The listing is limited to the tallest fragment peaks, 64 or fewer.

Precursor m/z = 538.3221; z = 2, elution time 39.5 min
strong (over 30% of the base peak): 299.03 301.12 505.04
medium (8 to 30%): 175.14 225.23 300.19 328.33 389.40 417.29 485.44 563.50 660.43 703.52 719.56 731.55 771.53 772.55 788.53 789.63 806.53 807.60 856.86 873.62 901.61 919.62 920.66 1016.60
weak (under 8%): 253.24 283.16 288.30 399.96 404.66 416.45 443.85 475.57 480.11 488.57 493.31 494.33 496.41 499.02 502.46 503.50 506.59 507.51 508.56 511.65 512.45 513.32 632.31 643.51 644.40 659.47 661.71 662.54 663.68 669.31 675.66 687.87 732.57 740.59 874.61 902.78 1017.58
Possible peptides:
1. RLSGVFAGIR	99%
Elemental formula: C48H82N16O12
Monoisotopic mass: 1074.6298 Da
Intensity explained: 40%
Bonds covered: 9 of 9
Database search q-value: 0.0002
Neutral mass: 1074.630 Da
Residues the ladder does not order: none
Peak assignments:
y1	175.14
b2-NH3	253.24
y2	288.30
y3-NH3	328.33
y4	416.45
a5	485.44
b5-NH3	496.41
y5	563.50
b6-NH3	643.51
b6	660.43
y6	662.54
a7	703.52
y7	719.56
b7	731.55
b8-NH3	771.53
b8	788.53
b8 isotope	789.63
y8	806.53
y8 isotope	807.60
a9	873.62
b9	901.61
b9 isotope	902.78
y9	919.62
y9 isotope	920.66

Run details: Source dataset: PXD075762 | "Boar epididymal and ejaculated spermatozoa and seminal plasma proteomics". Source organism: Sus scrofa domesticus. Conditions of this sample: strain: Pietrain; material: ejaculated spermatozoa; health: mature fertile; fraction: gel band 3; extract: SDS extraction, SDS-PAGE in-gel tryptic digest. The digestion used trypsin. The instrument in this experiment was LTQ Orbitrap Velos; ions were fragmented by CID. Fragment masses are of low resolution, good to about 0.5 m/z.